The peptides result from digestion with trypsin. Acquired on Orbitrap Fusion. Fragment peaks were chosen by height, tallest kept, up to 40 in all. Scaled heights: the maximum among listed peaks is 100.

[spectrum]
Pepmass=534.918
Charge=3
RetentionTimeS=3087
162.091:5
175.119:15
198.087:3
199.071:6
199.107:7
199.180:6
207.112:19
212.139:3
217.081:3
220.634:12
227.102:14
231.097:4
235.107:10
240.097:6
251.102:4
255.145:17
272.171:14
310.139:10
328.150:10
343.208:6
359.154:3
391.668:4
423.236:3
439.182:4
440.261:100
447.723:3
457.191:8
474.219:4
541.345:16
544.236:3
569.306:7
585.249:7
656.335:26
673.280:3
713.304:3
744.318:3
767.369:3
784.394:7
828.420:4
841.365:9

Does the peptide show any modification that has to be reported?
No, none.

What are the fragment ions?
175.119 -> y1 +R, 272.171 -> y2 +P, 343.208 -> y3 +A, 440.261 -> y4 +P, 220.634 -> y4^2, 569.306 -> y5 +E, 656.335 -> y6 +S, 784.394 -> y7 +Q, 235.107 -> b2 +FS, 255.145 -> y2-NH3, 423.236 -> y4-NH3, 767.369 -> y7-NH3, 447.723 -> y8-H2O^2, 544.236 -> b5-H2O, 673.280 -> b6-H2O, 207.112 -> a2, 199.071 -> internal SE-H2O, 199.107 -> internal PE-CO, 217.081 -> internal SE, 227.102 -> internal PE, 231.097 -> internal ET, 310.139 -> internal PET-H2O, 328.150 -> internal PET, 359.154 -> internal TEQ, 457.191 -> internal PETE, 585.249 -> internal PETEQ, 713.304 -> internal PETEQQ

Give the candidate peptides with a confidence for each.
1. FSPETEQQSEPAPR - confident